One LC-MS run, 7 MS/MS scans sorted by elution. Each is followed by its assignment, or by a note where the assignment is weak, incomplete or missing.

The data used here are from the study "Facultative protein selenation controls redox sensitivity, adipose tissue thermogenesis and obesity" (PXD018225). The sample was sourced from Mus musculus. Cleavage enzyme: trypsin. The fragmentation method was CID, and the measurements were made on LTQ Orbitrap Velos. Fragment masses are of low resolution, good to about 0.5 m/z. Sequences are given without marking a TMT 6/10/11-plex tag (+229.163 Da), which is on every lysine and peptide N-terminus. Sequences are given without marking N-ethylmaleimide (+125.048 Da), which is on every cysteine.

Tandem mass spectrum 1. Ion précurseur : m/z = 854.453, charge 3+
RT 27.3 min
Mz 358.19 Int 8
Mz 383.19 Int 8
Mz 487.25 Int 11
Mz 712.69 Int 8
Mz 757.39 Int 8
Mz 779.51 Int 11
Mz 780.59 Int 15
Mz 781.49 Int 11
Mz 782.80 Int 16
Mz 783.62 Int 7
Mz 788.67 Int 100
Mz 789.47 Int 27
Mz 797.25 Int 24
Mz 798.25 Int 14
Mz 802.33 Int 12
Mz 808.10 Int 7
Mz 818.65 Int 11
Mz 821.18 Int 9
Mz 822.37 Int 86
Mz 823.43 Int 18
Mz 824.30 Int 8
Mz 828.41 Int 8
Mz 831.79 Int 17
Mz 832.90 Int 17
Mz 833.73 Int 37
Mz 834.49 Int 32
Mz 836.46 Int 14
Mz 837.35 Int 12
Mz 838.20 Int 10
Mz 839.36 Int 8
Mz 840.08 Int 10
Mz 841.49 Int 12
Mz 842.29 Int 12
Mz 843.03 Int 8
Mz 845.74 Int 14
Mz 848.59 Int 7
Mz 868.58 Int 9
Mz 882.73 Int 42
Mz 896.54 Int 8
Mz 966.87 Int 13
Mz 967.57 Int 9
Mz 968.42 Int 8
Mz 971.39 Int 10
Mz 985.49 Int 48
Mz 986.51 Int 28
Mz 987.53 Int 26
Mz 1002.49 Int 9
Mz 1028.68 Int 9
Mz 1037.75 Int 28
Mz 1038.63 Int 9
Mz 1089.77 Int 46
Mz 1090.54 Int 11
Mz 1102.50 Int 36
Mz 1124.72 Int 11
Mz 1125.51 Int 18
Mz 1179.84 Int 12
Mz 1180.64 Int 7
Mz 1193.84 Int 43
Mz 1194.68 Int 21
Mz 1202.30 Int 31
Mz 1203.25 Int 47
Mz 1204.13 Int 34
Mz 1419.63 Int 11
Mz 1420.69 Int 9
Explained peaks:
y3	383.19
y7	797.25
y8	896.54
y9	967.57
y14	1419.63
y15++	788.67
y16++	845.74
y18++	966.87
y19++	1002.49
y20++	1037.75
y21++	1102.50
b1	358.19
b2	487.25
b5	757.39
b7	985.49
b11++	712.69
b14++	832.90
b15++	882.73
b19++	1089.77
b20++	1125.51
b21++	1193.84
y20-H2O++	1028.68
y15-H2O++ or y7-H2O	779.51
y7 M+1	798.25
b7 M+1	986.51
y14 M+1	1420.69
Top hit: QEAAQLDRPGQGIAVPMGEAHR with an M+1 precursor
Estimated confidence: probable
Lower-ranked matches: nothing close
Backbone bonds with an ion: 15 of 21
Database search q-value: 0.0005
Taxon: Mus musculus
Observed mass: 2560.337 Da (M+1 peak)

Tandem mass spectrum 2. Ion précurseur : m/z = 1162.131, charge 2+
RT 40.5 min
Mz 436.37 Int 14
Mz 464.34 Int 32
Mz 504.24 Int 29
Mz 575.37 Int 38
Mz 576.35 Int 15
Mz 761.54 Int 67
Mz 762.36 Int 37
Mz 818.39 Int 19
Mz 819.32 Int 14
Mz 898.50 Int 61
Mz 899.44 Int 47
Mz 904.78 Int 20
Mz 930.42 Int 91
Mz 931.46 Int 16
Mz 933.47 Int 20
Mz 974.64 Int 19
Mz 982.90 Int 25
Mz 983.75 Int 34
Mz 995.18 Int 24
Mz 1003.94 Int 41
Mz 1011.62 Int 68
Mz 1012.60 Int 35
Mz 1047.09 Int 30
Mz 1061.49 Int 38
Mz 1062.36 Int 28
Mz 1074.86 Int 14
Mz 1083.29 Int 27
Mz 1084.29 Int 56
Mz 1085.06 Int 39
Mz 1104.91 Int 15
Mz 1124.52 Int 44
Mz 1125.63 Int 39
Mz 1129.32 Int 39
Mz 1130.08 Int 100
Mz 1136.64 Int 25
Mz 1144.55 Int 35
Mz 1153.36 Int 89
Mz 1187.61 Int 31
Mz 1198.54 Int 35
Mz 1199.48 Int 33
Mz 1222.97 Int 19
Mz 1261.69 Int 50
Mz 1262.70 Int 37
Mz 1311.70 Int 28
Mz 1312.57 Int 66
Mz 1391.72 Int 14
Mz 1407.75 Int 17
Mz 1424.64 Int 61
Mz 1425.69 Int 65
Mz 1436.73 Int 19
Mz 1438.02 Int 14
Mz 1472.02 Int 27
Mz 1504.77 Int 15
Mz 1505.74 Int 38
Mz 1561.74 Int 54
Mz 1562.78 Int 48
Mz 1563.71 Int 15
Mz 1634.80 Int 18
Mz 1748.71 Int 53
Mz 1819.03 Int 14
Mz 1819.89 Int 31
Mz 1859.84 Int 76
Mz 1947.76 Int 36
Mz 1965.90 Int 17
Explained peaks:
y2	504.24
y3	575.37
y4	761.54
y5	898.50
y6	1011.62
y7	1124.52
y8	1261.69
y10	1505.74
y11	1634.80
y13	1859.84
y13++	930.42
y14++	1003.94
b2	464.34
b5	818.39
b6	933.47
b9	1312.57
b10	1425.69
b12	1748.71
b13	1819.89
b14++	974.64
y14-H2O++	995.18
b10-H2O	1407.75
a2	436.37
precursor-H2O++	1153.36
y3 M+1	576.35
y4 M+1	762.36
y6 M+1	1012.60
y7 M+1	1125.63
y8 M+1	1262.70
Top hit: SFPQEN(+0.98)EHLLHWAQK
Estimated confidence: uncertain
Lower-ranked matches: SFPQENEHLLHWAQK with an M+1 precursor (uncertain); SFPQ(+0.98)ENEHLLHWAQK (outside chance)
The 1 Da shift has two readings: isotope or deamidation.
Taxon: Mus musculus
Observed mass: 2322.247 Da

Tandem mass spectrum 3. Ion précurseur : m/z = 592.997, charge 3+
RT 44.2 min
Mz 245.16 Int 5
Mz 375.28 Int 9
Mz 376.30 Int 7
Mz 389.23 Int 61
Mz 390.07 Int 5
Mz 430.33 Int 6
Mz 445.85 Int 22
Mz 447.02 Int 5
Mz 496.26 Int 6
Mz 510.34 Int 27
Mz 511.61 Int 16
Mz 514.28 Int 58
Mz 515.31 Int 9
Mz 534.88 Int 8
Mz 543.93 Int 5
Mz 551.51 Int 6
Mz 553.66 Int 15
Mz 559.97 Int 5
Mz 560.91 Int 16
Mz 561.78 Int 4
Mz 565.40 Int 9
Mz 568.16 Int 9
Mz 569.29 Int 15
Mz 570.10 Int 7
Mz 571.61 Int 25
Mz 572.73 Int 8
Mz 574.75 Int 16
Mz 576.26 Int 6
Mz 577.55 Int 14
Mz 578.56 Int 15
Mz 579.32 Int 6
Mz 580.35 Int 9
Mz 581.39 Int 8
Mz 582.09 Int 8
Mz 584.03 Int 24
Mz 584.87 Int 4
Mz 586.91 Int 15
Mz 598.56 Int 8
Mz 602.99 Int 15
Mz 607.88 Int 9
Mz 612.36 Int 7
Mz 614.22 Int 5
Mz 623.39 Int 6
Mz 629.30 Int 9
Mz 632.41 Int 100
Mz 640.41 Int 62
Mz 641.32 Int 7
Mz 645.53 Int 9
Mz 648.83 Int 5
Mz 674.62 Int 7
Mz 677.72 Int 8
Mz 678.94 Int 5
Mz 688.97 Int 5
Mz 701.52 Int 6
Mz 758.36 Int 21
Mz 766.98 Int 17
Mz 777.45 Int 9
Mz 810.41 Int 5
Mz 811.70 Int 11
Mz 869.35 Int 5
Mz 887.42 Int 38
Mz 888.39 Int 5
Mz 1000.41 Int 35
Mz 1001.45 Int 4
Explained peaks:
y2	245.16
y4	514.28
y5	629.30
y6	758.36
y7	887.42
y8	1000.41
y9++	569.29
b2	430.33
b4	640.41
b5	777.45
b5++	389.23
b6++	445.85
b7++	510.34
b8++	574.75
b9++	632.41
b10++	688.97
b11++	766.98
y4-H2O	496.26
y7-H2O	869.35
y4 M+1	515.31
b4 M+1	641.32
y7 M+1	888.39
y8 M+1	1001.45
Top hit: TVPLHLEEDIRPE
Estimated confidence: secure
Lower-ranked matches: nothing close
Backbone bonds with an ion: 9 of 12
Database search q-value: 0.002
Taxon: Mus musculus
Observed mass: 1775.969 Da

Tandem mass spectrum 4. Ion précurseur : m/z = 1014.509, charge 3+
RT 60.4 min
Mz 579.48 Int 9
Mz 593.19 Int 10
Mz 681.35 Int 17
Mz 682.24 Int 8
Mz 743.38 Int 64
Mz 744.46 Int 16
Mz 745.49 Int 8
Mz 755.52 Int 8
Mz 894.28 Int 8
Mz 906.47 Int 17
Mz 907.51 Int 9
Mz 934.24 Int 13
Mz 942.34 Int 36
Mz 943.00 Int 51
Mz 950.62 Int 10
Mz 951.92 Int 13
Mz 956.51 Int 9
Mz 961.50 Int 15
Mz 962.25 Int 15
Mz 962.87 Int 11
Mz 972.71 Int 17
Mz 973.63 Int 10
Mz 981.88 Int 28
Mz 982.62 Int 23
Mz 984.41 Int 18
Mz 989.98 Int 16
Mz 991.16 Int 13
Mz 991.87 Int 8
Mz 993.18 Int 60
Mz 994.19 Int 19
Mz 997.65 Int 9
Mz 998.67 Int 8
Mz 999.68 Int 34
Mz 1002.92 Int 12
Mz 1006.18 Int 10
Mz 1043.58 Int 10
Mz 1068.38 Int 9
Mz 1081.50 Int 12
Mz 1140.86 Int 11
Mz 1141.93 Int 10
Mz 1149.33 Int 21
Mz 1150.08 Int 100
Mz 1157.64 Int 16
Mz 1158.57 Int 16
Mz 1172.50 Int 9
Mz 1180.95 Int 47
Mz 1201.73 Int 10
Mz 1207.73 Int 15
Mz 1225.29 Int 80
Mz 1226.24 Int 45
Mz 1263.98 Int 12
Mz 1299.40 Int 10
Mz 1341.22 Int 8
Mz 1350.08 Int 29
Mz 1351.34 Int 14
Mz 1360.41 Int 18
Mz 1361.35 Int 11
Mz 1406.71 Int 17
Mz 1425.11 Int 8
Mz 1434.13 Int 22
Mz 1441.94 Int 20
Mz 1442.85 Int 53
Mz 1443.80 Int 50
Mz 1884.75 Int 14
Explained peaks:
y5	681.35
y12++	894.28
y13	1884.75
y13++	943.00
y14++	999.68
y15++	1068.38
y16++	1150.08
y17++	1207.73
y18++	1263.98
y19++	1299.40
y20++	1350.08
b5	743.38
b6	906.47
b7	1043.58
b8	1157.64
b8++	579.48
b16++	1180.95
b20++	1434.13
y14-NH3++	991.87
y20-H2O++	1341.22
b20-H2O++	1425.11
y5 M+1	682.24
b5 M+1	744.46
b6 M+1	907.51
Top hit: LTALDYHNPSGFN(+0.98)CKDETEFR
Estimated confidence: uncertain
Lower-ranked matches: LTALDYHN(+0.98)PSGFNCKDETEFR (outside chance); LTALDYHNPSGFNCKDETEFR with an M+1 precursor (outside chance)
The 1 Da shift has two readings: isotope or deamidation.
Taxon: Mus musculus
Observed mass: 3040.505 Da

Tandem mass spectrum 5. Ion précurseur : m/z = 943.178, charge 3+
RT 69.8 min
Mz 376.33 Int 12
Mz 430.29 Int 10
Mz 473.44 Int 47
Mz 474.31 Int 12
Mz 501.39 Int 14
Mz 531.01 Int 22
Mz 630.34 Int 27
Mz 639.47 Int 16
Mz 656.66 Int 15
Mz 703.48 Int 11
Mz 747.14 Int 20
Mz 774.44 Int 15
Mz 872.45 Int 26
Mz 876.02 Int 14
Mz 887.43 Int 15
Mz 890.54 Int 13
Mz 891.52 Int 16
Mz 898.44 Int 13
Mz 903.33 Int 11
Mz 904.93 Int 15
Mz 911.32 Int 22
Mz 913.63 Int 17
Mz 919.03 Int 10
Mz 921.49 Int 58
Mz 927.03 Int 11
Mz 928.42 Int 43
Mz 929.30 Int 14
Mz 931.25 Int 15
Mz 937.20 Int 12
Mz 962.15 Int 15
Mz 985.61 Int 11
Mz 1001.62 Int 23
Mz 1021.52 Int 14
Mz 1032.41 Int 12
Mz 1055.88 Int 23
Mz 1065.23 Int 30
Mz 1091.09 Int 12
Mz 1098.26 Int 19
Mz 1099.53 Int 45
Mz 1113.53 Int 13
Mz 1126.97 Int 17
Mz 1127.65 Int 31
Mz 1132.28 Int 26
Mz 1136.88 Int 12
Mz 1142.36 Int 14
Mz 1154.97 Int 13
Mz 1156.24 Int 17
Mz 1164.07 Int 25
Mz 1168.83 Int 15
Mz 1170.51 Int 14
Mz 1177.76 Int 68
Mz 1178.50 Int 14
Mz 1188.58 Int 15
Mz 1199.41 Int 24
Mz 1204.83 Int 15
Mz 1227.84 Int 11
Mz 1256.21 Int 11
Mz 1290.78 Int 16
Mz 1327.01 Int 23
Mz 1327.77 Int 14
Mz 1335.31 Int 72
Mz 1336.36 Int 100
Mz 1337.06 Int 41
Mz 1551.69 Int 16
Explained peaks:
y1	376.33
y2	473.44
y5++	531.01
y9++	747.14
y15++	1099.53
y16++	1164.07
y18++	1256.21
b2	430.29
b3	501.39
b4	630.34
b6	774.44
b7	887.43
b9	1188.58
b12	1551.69
b16++	1127.65
b17++	1177.76
y12-H2O++	962.15
y11++ or y4-H2O	913.63
precursor-H2O+++	937.20
y2 M+1	474.31
Top hit: SLAESGLN(+0.98)WFSESEEKTPK
Estimated confidence: probable
Lower-ranked matches: nothing close
Backbone bonds with an ion: 13 of 18
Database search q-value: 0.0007
Taxon: Mus musculus
Observed mass: 2826.512 Da

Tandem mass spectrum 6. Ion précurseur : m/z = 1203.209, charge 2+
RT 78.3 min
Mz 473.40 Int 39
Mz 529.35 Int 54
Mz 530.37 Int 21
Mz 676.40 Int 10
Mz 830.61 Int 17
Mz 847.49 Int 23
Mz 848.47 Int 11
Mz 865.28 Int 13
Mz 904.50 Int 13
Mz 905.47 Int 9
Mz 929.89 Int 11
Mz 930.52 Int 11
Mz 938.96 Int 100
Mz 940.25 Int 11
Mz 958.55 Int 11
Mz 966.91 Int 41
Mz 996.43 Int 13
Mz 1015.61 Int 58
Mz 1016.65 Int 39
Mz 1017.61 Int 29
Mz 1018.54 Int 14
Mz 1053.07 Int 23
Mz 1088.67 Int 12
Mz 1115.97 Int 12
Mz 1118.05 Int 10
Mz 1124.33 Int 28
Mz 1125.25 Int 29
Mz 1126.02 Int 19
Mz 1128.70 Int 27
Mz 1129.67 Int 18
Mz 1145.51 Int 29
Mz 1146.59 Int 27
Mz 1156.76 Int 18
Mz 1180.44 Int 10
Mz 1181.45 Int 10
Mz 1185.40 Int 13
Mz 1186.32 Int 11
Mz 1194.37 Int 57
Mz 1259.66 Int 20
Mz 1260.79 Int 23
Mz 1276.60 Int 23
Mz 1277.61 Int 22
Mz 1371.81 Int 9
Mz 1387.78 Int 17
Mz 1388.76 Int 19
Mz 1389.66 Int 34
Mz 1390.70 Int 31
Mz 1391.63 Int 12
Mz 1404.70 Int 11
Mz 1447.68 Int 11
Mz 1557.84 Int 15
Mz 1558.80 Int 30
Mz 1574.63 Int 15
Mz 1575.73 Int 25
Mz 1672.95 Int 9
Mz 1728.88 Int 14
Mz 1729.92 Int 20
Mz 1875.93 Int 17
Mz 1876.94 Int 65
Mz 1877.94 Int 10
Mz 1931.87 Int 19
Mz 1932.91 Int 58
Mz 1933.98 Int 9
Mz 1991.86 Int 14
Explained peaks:
y2	473.40
y3	830.61
y4	958.55
y5	1015.61
y6	1128.70
y7	1259.66
y8	1387.78
y11	1672.95
y12	1729.92
y13	1876.94
y13++	938.96
y14++	996.43
y15++	1053.07
b3	529.35
b4	676.40
b7	905.47
b8	1018.54
b9	1146.59
b10	1277.61
b12	1447.68
b13	1575.73
b14	1932.91
b14++	966.91
b13-NH3	1558.80
y10 or b13-H2O	1557.84
precursor-H2O++	1194.37
b3 M+1	530.37
y5 M+1	1016.65
y6 M+1	1129.67
y13 M+1	1877.94
b14 M+1	1933.98
Top hit: ALDFGN(+0.98)GLQMLGQKPK
Estimated confidence: favoured
Lower-ranked matches: ALDFGNGLQ(+0.98)MLGQKPK (outside chance)
Taxon: Mus musculus
Observed mass: 2404.403 Da

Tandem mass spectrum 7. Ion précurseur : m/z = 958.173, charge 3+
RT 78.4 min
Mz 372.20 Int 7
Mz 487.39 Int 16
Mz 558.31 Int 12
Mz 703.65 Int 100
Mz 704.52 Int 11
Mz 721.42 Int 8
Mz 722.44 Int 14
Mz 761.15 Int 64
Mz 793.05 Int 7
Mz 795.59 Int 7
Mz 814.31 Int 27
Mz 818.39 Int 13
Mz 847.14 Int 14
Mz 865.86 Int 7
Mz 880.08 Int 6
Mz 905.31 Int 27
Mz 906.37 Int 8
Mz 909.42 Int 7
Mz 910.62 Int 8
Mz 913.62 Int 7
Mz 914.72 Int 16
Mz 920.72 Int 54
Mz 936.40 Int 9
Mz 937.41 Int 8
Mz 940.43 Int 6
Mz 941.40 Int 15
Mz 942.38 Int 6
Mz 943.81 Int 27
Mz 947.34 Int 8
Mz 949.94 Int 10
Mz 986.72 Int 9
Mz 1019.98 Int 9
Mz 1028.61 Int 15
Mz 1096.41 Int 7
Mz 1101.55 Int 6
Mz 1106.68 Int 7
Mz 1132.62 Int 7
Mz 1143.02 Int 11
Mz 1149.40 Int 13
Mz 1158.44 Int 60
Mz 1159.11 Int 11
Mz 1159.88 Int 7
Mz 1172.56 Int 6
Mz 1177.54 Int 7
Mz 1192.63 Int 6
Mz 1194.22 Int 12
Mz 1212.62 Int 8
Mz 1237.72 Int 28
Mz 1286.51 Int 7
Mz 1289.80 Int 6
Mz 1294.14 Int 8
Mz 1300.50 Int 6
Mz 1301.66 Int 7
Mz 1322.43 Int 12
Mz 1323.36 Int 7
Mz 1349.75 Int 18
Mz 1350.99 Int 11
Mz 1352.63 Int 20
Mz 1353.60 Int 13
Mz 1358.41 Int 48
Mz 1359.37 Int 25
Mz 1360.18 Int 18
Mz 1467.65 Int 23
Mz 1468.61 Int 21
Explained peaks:
y8	818.39
y9	947.34
y11++	703.65
y12++	761.15
y19++	1158.44
y22++	1294.14
b3	487.39
b4	558.31
b11	1352.63
b12	1467.65
b18++	1143.02
b19+++	814.31
b22+++	914.72
a2	372.20
b11 M+1	1353.60
b12 M+1	1468.61
Top hit: GLSAPSCPGLDDKTEASARPGFL
Estimated confidence: probable
Lower-ranked matches: nothing close
Backbone bonds with an ion: 10 of 22
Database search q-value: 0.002
Taxon: Mus musculus
Observed mass: 2871.497 Da